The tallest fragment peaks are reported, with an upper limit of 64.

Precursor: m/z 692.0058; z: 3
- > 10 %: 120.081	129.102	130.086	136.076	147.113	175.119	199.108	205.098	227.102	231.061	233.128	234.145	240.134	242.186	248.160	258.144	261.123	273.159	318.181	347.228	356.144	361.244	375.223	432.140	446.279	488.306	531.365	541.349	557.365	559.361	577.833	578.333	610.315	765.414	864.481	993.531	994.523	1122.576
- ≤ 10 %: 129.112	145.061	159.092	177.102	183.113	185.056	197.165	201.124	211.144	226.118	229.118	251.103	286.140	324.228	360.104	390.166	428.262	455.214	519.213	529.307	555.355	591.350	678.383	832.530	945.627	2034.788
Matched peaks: 147.113 = y1; 248.160 = y2; 361.244 = y3; 591.350 = y5; 678.383 = y6; 765.414 = y7; 864.481 = y8; 993.531 = y9; 1122.576 = y10; 610.315 = y11^2; 129.102 = y1-H2O; 130.086 = y1-NH3; 356.144 = internal-PEE; 390.166 = internal-YPE; 455.214 = internal-PEEV; 120.081 = imm F; 136.076 = imm Y
First choice: [Acetyl]-GETKSFYPEEVSSMVLTK (0.99)
PTMs: acetylation on the N-terminus | Monoisotopic mass: 2072.9976 Da | Precursor error: -1.0 ppm | Explained intensity: 34% | Cleavages seen: 10 of 17 | Protein: Heat shock cognate 71 kDa protein (HSPA8, P11142) | Protein's organism: Homo sapiens | Measured neutral mass: 2072.996 Da | Residues the ladder does not order: G1-Y7, M14-V15

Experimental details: The sample derives from Homo sapiens. Digestion was done with trypsin. Fragmentation was done with HCD.